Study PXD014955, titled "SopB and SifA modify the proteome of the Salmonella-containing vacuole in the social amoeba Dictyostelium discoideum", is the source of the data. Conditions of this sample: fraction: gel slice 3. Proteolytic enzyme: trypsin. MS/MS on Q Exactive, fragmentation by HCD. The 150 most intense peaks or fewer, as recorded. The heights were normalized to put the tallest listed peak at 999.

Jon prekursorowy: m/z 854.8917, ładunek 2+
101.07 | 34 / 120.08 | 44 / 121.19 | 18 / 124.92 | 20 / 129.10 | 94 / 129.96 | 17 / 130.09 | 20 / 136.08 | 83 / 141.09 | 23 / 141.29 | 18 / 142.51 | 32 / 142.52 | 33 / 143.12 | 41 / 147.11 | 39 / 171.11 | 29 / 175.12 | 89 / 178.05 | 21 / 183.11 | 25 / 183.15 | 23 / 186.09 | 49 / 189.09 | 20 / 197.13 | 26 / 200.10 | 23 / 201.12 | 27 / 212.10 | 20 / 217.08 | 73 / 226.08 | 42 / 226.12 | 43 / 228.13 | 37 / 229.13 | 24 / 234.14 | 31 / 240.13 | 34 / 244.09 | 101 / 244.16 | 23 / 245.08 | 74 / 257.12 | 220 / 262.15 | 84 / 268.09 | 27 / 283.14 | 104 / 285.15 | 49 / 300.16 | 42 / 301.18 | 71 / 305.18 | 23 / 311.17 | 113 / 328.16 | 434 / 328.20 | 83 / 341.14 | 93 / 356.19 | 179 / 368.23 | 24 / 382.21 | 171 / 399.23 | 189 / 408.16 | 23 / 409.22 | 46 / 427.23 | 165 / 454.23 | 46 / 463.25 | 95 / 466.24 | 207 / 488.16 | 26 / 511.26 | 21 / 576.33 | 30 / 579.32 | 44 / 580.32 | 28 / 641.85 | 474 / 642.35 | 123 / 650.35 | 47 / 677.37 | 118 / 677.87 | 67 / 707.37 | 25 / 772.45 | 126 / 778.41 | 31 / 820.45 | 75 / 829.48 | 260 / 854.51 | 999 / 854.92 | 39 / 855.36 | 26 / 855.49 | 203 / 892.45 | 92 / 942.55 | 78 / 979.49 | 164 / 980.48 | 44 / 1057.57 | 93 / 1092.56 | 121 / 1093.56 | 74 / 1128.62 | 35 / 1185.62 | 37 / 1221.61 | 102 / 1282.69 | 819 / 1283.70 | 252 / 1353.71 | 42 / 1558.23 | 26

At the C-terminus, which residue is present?
Arginine, i.e. R.

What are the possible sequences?
DENEELSNQALGFSR
Chance of being right: 99%
Alternatives: none in contention

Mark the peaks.
101.07: Imm-Q, 120.08: Imm-F, 175.12: y1, 217.08: a2, 245.08: b2, 262.15: y2, 409.22: y3, 466.24: y4, 488.16: b4, 579.32: y5, 580.32: y5 iso1, 650.35: y6, 778.41: y7, 892.45: y8, 979.49: y9, 1092.56: y10, 1093.56: y10 iso1, 1221.61: y11
Looks chimeric with: VAGGAAPGADLGPVISAASK (2+, m/z 854.97): 147.11: y1, 171.11: b2, 228.13: b3, 234.14: y2, 285.15: b4, 305.18: y3, 356.19: b5, 427.23: b6, 463.25: y5, 772.45: y8, 829.48: y9, 942.55: y10, 1128.62: y12, 1282.69: y14